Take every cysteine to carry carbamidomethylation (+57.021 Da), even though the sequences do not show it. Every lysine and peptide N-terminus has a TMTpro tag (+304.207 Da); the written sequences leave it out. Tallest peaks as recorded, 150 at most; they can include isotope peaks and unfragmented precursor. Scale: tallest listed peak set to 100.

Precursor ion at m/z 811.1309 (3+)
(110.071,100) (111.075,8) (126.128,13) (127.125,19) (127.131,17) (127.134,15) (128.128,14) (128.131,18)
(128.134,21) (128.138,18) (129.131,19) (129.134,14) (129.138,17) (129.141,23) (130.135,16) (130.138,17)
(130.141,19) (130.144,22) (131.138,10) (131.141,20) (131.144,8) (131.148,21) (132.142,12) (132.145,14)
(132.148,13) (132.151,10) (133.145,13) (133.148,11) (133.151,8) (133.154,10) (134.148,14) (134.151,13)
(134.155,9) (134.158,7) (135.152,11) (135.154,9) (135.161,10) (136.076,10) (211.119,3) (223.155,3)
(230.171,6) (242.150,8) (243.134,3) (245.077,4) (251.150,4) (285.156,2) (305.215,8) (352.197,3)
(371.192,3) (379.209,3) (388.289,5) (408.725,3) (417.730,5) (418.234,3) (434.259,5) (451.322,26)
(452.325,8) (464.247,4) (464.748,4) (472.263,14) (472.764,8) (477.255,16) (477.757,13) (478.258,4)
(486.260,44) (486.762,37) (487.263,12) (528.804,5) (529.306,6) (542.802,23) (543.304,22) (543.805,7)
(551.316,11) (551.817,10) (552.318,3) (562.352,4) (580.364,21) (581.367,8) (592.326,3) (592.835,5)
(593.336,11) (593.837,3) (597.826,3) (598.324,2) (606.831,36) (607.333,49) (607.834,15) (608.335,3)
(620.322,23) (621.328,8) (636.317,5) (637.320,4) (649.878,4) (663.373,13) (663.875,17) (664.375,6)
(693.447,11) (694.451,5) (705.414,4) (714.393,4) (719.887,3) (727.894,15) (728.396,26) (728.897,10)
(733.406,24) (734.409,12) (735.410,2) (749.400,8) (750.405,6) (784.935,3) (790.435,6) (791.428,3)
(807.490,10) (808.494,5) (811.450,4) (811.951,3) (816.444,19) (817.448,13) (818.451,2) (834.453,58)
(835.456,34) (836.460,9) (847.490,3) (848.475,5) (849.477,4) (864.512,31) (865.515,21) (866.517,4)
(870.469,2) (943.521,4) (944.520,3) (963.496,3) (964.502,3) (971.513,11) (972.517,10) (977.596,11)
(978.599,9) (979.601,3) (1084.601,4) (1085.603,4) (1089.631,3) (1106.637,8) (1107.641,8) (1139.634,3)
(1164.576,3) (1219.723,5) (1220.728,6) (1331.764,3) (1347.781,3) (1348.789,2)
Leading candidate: EGEITHLQLEIGNLEK
Est. probability: 99%
Close rivals: none close
Molecular formula: C95[13C]14H181N23[15N]4O34 | Calculated mass: 2430.3615 Da | Precursor mass error: +3.8 ppm | Intensity explained: 88% | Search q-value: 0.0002 | Protein match: TATA element modulatory factor (TMF1, P82094) | Position in protein: 997-1012 | Protein's organism: Homo sapiens | Neutral mass: 2430.371 Da | Order not shown by the fragments: G2-E3
Fragment matches: 110.071 -> imm H; 111.075 -> imm H iso1; 126.128 -> reporter ion; 127.125 -> reporter ion; 127.131 -> reporter ion; 127.134 -> reporter ion; 128.128 -> reporter ion; 128.131 -> reporter ion; 128.134 -> reporter ion; 128.138 -> reporter ion; 129.131 -> reporter ion; 129.134 -> reporter ion; 129.138 -> reporter ion; 129.141 -> reporter ion; 130.135 -> reporter ion; 130.138 -> reporter ion; 130.141 -> reporter ion; 130.144 -> reporter ion; 131.138 -> reporter ion; 131.141 -> reporter ion; 131.144 -> reporter ion; 131.148 -> reporter ion; 132.142 -> reporter ion; 132.145 -> reporter ion; 132.148 -> reporter ion; 132.151 -> reporter ion; 133.145 -> reporter ion; 133.148 -> reporter ion; 133.151 -> reporter ion; 133.154 -> reporter ion; 134.148 -> reporter ion; 134.151 -> reporter ion; 134.155 -> reporter ion; 134.158 -> reporter ion; 135.152 -> reporter ion; 135.154 -> reporter ion; 135.161 -> reporter ion; 223.155 -> int. HL-CO; 242.150 -> int. LQ; 243.134 -> int. EI; 251.150 -> int. HL; 285.156 -> int. IGN; 305.215 -> cleaved tag; 352.197 -> int. ITH; 371.192 -> int. QLE; 379.209 -> int. HLQ; 434.259 -> b1; 451.322 -> y1; 452.325 -> y1 iso1; 477.255 -> b6-H2O++; 477.757 -> b6-H2O++ iso1; 478.258 -> b6-H2O++ iso2; 486.260 -> b6++; 486.762 -> b6++ iso1; 487.263 -> b6++ iso2; 542.802 -> b7++; 543.304 -> b7++ iso1; 543.805 -> b7++ iso2; 562.352 -> y2-H2O; 580.364 -> y2; 581.367 -> y2 iso1; 592.326 -> a3; 597.826 -> b8-H2O++; 598.324 -> b8-H2O++ iso1; 606.831 -> b8++; 607.333 -> b8++ iso1; 607.834 -> b8++ iso2; 608.335 -> b8++ iso3; 620.322 -> b3; 621.328 -> b3 iso1; 663.373 -> b9++; 663.875 -> b9++ iso1; 664.375 -> b9++ iso2; 693.447 -> y3; 694.451 -> y3 iso1; 705.414 -> a4; 727.894 -> b10++; 728.396 -> b10++ iso1; 728.897 -> b10++ iso2; 733.406 -> b4; 734.409 -> b4 iso1; 735.410 -> b4 iso2; 807.490 -> y4; 808.494 -> y4 iso1; 816.444 -> b5-H2O; 817.448 -> b5-H2O iso1; 818.451 -> b5-H2O iso2; 834.453 -> b5; 835.456 -> b5 iso1; 836.460 -> b5 iso2; 847.490 -> y5-NH3; 864.512 -> y5; 865.515 -> y5 iso1; 866.517 -> y5 iso2; 943.521 -> a6; 944.520 -> a6 iso1; 971.513 -> b6; 972.517 -> b6 iso1; 977.596 -> y6; 978.599 -> y6 iso1; 979.601 -> y6 iso2; 1084.601 -> b7; 1085.603 -> b7 iso1; 1106.637 -> y7; 1107.641 -> y7 iso1; 1219.723 -> y8; 1220.728 -> y8 iso1; 1347.781 -> y9; 1348.789 -> y9 iso1

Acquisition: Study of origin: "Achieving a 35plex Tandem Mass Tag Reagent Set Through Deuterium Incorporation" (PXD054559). The sample was obtained from Homo sapiens. Recorded for this sample: material: cells. Protease: trypsin. Fragmented using HCD.